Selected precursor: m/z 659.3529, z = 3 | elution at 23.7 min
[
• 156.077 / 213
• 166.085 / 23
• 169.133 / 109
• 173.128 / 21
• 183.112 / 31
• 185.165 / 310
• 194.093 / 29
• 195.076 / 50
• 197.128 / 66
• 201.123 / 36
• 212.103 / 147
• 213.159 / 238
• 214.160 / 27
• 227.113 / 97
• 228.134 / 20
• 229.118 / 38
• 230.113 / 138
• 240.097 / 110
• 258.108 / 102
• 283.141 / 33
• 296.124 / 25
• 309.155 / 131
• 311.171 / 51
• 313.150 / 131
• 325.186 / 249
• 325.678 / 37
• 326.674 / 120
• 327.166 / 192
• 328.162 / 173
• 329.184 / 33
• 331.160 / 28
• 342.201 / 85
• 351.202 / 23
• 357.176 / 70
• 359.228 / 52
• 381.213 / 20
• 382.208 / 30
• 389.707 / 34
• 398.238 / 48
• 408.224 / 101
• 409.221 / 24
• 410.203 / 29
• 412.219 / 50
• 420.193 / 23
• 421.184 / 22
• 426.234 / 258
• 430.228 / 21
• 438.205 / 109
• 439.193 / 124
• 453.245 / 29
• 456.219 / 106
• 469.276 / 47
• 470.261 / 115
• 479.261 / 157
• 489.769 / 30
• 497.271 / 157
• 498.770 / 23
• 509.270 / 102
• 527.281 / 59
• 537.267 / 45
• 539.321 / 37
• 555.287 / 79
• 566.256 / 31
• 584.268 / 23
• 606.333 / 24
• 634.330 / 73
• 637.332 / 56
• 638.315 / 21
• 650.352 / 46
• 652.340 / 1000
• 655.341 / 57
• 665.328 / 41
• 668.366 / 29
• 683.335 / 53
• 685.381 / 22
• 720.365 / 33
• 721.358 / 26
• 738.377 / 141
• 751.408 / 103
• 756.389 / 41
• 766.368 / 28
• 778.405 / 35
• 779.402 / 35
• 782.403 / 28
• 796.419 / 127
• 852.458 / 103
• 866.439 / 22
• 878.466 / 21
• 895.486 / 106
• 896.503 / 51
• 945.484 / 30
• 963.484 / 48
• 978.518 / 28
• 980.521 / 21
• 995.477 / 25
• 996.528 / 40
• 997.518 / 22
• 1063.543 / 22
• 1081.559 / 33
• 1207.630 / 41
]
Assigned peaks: y1 +H at 156.077, y2 +A at 227.113, y3 +T at 328.162, y4 +Q at 456.219, y5 +V at 555.287, y6 +P at 652.340, y6^2 at 326.674, y7 +V at 751.408, y8 +T at 852.458, y9 +Q at 980.521, y10 +T at 1081.559, b2 +IV at 213.159, b3 +E at 342.201, b4 +Q at 470.261, b6 +PT at 668.366, b7 +Q at 796.419, b8 +V at 895.486, b9 +T at 996.528, y4-18 at 438.205, y4-17 at 439.193, y6-18 at 634.330, y9-17 at 963.484, y10-18 at 1063.543, b6-18 at 650.352, b7-18 at 778.405, b8-17 at 878.466, b9-18 at 978.518, b11-18 at 1207.630, a2 at 185.165, internal VP-28 at 169.133, internal VT-28 at 173.128, internal VT-18 at 183.112, internal VP at 197.128, internal VT at 201.123, internal TQ-18 at 212.103, internal QV at 228.134, internal VE at 229.118, internal TQ at 230.113, internal EQ-18 at 240.097, internal EQ at 258.108, internal QPT-18 at 309.155, internal TQT-18 at 313.150, internal PVQ at 325.186, internal QPT at 327.166, internal TQT at 331.160, internal VEQ at 357.176, internal PTQV at 426.234, internal TQVT at 430.228, internal PVQTA at 497.271, internal PTQVT at 527.281, internal PTQVTQ at 655.341, b7-18 iso1 at 779.402
Best hit: IVEQPTQVTQTVPVQTAH
Estimated confidence: very high, 99%
Also possible: none in contention
Calculated monoisotopic mass: 1975.0375 Da
Mass error: -0.3 ppm
Backbone bonds with an ion: 15 of 17
Species: Drosophila melanogaster
Observed mass: 1975.037 Da
Order not shown by the fragments: I1-V2, P5-T6

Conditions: Sample species: Drosophila melanogaster. Experimental condition: material: larval hemolymph; genotype: fat body Mgat2-V5-TurboID (Golgi-targeted); treatment: wing disc ablation. Protease: trypsin. Instrument: Q Exactive, HCD.